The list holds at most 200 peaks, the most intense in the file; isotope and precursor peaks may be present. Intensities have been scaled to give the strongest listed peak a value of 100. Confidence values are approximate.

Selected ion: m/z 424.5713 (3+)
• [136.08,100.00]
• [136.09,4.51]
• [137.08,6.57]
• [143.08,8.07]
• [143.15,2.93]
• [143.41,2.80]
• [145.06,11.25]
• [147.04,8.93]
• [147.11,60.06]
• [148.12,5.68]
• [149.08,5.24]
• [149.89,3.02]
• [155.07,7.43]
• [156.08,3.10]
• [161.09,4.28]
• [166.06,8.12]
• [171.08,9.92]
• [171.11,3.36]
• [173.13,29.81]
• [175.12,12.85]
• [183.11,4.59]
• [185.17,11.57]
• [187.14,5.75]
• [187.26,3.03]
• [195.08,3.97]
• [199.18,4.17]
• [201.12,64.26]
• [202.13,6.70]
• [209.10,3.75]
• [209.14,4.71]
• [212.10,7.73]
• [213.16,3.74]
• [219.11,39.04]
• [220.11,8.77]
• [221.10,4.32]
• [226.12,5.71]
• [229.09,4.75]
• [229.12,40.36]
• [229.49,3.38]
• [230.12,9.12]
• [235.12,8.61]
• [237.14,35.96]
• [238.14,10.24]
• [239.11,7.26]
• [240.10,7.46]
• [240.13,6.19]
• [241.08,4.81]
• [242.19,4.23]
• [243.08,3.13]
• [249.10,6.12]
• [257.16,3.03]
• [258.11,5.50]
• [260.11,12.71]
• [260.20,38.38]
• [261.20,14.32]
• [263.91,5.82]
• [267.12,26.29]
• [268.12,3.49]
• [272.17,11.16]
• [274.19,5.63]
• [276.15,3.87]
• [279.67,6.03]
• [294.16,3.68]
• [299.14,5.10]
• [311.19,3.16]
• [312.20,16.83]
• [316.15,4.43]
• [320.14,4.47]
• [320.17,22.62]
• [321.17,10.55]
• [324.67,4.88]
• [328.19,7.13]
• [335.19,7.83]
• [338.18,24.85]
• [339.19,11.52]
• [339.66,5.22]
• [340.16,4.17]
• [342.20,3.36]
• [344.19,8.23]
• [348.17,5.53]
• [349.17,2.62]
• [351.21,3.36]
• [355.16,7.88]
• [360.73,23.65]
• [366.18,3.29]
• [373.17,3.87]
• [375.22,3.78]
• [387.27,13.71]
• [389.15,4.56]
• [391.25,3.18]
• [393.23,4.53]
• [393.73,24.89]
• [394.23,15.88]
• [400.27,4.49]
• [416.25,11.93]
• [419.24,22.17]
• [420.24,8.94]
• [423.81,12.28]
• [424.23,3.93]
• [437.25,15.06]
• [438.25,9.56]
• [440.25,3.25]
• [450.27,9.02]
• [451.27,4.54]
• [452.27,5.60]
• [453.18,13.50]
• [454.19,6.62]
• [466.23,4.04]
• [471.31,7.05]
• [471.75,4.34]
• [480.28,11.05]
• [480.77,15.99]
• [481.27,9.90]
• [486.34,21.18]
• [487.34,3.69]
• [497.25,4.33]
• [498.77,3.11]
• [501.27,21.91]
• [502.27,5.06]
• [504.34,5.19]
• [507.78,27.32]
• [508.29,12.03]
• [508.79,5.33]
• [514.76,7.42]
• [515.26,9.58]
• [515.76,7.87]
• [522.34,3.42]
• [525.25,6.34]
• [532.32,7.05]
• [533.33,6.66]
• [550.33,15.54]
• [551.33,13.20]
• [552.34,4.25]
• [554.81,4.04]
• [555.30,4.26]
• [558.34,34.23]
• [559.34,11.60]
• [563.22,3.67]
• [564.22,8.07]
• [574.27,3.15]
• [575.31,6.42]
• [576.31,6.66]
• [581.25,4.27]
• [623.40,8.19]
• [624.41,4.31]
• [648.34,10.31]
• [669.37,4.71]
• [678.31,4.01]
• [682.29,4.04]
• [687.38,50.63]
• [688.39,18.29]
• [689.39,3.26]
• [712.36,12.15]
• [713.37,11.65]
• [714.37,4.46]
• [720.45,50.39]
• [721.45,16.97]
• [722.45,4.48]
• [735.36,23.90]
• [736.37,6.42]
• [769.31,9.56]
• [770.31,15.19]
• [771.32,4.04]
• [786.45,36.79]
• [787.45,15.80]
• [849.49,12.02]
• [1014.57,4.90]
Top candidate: GSIDIVESAKPR
ID confidence: 0.99
Mods: none | Formula: C54H94N16O19 | Monoisotopic mass: 1270.6881 Da | Precursor error: +3.1 ppm | Explained intensity: 20% | Bonds covered: 10 of 11 | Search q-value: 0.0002 | Measured neutral mass: 1270.692 Da
Explained peaks: 145.06: b2; 175.12: y1; 240.13: b3-H2O; 272.17: y2; 279.67: y5++; 335.19: y6-H2O++; 344.19: y6++; 355.16: b4-H2O; 373.17: b4; 393.73: y7++; 394.23: y7++ iso1; 400.27: y3; 450.27: y8++; 471.31: y4; 507.78: y9++; 508.29: y9++ iso1; 508.79: y9++ iso2; 558.34: y5; 559.34: y5 iso1; 669.37: y6-H2O; 687.38: y6; 688.39: y6 iso1; 689.39: y6 iso2; 714.37: b7; 786.45: y7; 787.45: y7 iso1; 1014.57: y9
Probably co-isolated: VHTVLISTQHAEDIK, charge 4, m/z 423.48; its peaks: 147.11: y1; 237.14: b2; 260.20: y2; 338.18: b3; 375.22: y3; 437.25: b4; 550.33: b5; 575.31: y5; 712.36: y6

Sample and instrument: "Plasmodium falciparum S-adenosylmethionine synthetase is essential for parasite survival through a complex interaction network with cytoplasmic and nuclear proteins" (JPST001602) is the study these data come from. Recorded for this sample: organism: Plasmodium falciparum; strain: NF54; extract: streptavidin pull-down of biotinylated proteins; method: nanoLC-MS/MS Orbitrap Exploris 480 DDA positive mode. Digestion was done with trypsin. Fragmentation method: HCD.